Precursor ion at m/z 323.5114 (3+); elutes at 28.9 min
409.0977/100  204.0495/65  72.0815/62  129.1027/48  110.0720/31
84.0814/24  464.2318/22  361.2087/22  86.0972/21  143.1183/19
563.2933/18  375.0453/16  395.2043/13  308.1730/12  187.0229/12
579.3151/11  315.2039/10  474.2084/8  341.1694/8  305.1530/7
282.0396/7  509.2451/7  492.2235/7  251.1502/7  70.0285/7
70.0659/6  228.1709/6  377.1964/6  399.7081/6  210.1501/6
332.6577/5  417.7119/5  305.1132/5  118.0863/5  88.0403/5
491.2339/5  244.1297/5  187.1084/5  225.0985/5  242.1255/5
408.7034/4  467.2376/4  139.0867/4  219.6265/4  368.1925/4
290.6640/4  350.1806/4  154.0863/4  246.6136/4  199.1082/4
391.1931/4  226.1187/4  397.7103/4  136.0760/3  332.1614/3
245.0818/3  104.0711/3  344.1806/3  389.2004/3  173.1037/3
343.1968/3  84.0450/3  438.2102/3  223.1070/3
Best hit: GLHSNVKDV [almost certain, 99%]
Precursor error: +3.8 ppm; Matched intensity: 37%; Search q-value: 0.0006; Protein: Phosphofurin acidic cluster sorting protein 1 (PACS1, Q6VY07); Taxon: Homo sapiens; Precursor neutral mass: 967.512 Da; Residues whose order the peaks leave open: G1-L2, K7-D8
Fragment annotation:
72.0815: Imm-V
84.0814: Imm-K-NH3
86.0972: Imm-L/I
88.0403: Imm-D
110.0720: Imm-H
118.0863: y(1)
143.1183: a(2)
246.6136: b(5)-NH3(2+)
308.1730: b(3)
343.1968: y(3)-H2O
344.1806: y(3)-NH3
361.2087: y(3)
377.1964: b(4)-H2O
391.1931: y(7)-NH3(2+)
395.2043: b(4)
399.7081: y(7)(2+)
417.7119: b(8)-NH3(2+)
438.2102: internal HSNV
491.2339: b(5)-H2O
492.2235: b(5)-NH3
509.2451: b(5)

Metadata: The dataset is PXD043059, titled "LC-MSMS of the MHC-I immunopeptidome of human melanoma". This sample is of Homo sapiens origin. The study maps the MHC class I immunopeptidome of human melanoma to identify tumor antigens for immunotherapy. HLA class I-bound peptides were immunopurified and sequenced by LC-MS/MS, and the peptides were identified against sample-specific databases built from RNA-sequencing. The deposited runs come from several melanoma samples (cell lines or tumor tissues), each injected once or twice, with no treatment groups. Sample details: extract: MHC class I immunoprecipitated peptides. Undigested sample; no protease applied. Acquisition was done on orbitrap.